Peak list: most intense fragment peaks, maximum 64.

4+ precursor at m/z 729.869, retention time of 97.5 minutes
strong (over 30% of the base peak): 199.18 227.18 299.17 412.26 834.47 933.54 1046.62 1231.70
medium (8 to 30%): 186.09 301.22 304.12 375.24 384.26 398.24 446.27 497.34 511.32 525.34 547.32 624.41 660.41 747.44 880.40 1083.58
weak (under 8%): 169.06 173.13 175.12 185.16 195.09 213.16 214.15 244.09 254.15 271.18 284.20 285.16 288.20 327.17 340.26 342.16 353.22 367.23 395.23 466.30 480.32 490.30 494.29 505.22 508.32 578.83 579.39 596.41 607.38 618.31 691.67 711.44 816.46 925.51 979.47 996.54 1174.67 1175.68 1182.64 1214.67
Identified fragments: 195.09 (b2), 342.16 (b3), 505.22 (b4), 618.31 (b5), 880.40 (b7), 925.51 (y8), 979.47 (b8), 996.54 (y9), 1083.58 (y10), 1182.64 (y11)
Leading candidate: GHFYIFDVLDQDGNIVSASEIQAHLK (fairly high, 90%)
Modified residues: none | Molecular formula: C132H198N34O41 | Calculated monoisotopic mass: 2915.4454 Da | Share of listed intensity explained: 6% | Cleavages seen: 10 of 25 | Protein's organism: Bos taurus | Order not fixed by the main ion series: G1-H2, F6-D7, L9-I15, S19-K26
Likely co-fragmented peptide: LIGQIVSSITASLR, 2+, precursor 729.44. Ions: 175.12 (y1), 227.18 (b2), 284.20 (b3), 288.20 (y2), 375.24 (y3), 412.26 (b4), 446.27 (y4), 525.34 (b5), 547.32 (y5), 624.41 (b6), 660.41 (y6), 711.44 (b7), 747.44 (y7), 834.47 (y8), 933.54 (y9), 1046.62 (y10), 1174.67 (y11), 1231.70 (y12)

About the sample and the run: Taxon: Bos taurus. Frozen pituitary tissue was bead-homogenised and the protein extracted, then digested with the PreOmics iST kit. Label-free LC-MS/MS used an M-Class UPLC coupled to a Q Exactive HF-X in random order. Proteins were quantified with MaxQuant. Sample details: material: anterior pituitary; time: 21 weeks of age. The protease used was trypsin. Frag. method: HCD.